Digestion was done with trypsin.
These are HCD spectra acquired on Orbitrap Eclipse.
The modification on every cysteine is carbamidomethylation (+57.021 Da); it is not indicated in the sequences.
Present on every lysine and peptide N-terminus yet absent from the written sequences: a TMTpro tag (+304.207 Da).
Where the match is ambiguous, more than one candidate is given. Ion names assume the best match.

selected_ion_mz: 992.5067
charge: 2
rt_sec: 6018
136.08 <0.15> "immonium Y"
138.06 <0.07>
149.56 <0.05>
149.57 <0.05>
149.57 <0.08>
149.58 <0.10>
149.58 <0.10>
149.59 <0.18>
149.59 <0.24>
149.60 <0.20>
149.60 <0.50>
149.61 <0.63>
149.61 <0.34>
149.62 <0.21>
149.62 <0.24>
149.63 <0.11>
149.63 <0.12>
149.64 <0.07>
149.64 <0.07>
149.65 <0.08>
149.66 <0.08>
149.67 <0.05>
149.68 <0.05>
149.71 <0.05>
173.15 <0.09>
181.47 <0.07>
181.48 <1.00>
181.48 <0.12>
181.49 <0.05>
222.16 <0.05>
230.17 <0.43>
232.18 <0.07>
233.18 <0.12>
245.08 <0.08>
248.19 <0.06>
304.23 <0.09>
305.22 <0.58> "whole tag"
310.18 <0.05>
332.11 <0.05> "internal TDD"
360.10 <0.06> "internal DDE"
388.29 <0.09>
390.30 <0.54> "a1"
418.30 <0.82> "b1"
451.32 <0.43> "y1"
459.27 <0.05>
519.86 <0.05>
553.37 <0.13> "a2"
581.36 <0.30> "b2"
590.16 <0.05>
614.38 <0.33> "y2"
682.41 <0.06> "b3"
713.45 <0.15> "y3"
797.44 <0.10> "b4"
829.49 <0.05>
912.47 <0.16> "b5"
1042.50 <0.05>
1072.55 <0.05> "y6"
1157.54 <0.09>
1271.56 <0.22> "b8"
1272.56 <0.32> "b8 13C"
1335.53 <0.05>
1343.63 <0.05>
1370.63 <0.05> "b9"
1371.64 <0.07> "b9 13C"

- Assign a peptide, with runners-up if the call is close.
  LYTDDEDDVYK (0.99)

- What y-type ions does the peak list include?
  y1, y2, y3 and y6.

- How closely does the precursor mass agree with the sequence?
  Calculated m/z 992.5058 implies an error of +0.9 ppm.